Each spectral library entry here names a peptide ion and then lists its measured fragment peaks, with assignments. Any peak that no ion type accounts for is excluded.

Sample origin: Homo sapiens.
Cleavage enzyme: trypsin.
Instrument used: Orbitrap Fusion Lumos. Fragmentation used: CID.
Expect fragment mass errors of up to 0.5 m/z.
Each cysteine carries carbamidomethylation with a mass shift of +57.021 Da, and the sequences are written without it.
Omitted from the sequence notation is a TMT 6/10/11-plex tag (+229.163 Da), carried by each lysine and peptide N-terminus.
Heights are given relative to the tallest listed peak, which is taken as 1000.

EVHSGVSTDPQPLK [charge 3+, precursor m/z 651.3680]
{293.71, 24} "y3^2"
{376.30, 80} "y1"
{406.22, 319} "y5^2"
{419.76, 107} "b6^2"
{454.31, 29} "b7-H2O^2"
{463.42, 57} "b7^2"
{489.34, 25} "y2"
{513.98, 32} "b8^2"
{562.32, 72} "b9-H2O^2"
{571.37, 1000} "b9^2"
{586.44, 661} "y3"
{587.40, 88} "y3+i"
{595.32, 32} "b3"
{619.49, 99} "b10^2"
{674.87, 30} "b11-H2O^2"
{683.93, 513} "b11^2"
{714.49, 39} "y4"
{811.54, 426} "y5"
{812.51, 81} "y5+i"
{838.43, 38} "b6"
{926.54, 42} "y6"
{1026.57, 18} "b8"
{1027.58, 26} "y7"
{1114.61, 26} "y8"
{1141.57, 272} "b9"
{1142.58, 43} "b9+i"
{1366.63, 20} "b11"
Match probability: 0.99

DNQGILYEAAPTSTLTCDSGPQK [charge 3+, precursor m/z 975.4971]
{376.30, 123} "y1"
{517.47, 95} "b7^2"
{561.48, 49} "y8^2"
{582.04, 135} "b8^2"
{601.40, 435} "y3"
{602.42, 105} "y3+i"
{617.96, 152} "y9^2"
{653.08, 209} "b10^2"
{658.44, 401} "y4"
{659.46, 131} "y4+i"
{712.13, 51} "y11^2"
{745.54, 145} "y5"
{746.49, 73} "y5+i"
{752.15, 75} "b12^2"
{757.39, 234} "b5"
{758.42, 82} "b5+i"
{802.16, 184} "y13-H2O^2"
{810.85, 211} "y13^2"
{837.14, 67} "b14-H2O^2"
{846.70, 114} "y14^2"
{860.53, 182} "y6"
{861.51, 64} "y6+i"
{870.50, 233} "b6"
{871.51, 122} "b6+i"
{882.18, 60} "y15^2"
{893.80, 463} "b15-H2O^2"
{946.69, 77} "y16^2"
{953.23, 118} "b16^2"
{1002.46, 79} "y7-H2O"
{1003.41, 52} "y7-H2O+i"
{1020.55, 288} "y7"
{1021.50, 152} "y7+i"
{1033.62, 164} "b7"
{1034.60, 114} "b7+i"
{1103.60, 67} "y8-H2O"
{1121.60, 339} "y8"
{1122.61, 219} "y8+i"
{1162.65, 167} "b8"
{1163.57, 92} "b8+i"
{1233.66, 266} "b9 or y21^2"
{1234.62, 328} "y9"
{1235.62, 124} "y9+i"
{1304.69, 1000} "b10"
{1305.70, 874} "b10+i"
{1602.81, 64} "y13-H2O"
{1603.82, 76} "y13-NH3"
{1620.76, 134} "y13"
{1621.81, 155} "y13+i"
Match probability: 0.99

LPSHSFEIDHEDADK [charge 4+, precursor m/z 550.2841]
{332.75, 335} "b4^2"
{343.26, 92} "b1"
{376.24, 889} "y1"
{377.22, 66} "y1+i"
{449.68, 111} "b6^2"
{472.24, 168} "y6^2"
{491.31, 441} "y2"
{508.00, 689} "b11^3"
{509.37, 114} "b3-H2O"
{514.22, 255} "b7^2"
{527.39, 352} "b3"
{544.33, 51} "y3-H2O"
{562.32, 414} "y3"
{563.22, 66} "y3+i"
{586.39, 133} "y8^2"
{619.46, 273} "b9-H2O^2 or y14^3"
{628.49, 416} "b9^2"
{650.90, 306} "y9^2"
{664.42, 62} "b4"
{677.37, 692} "y4"
{678.39, 73} "y4+i"
{687.95, 184} "b10-H2O^2"
{697.05, 220} "b10^2"
{724.32, 464} "y10^2"
{759.03, 160} "y11-H2O^2"
{768.02, 1000} "y11^2"
{806.42, 131} "y5"
Match probability: 0.99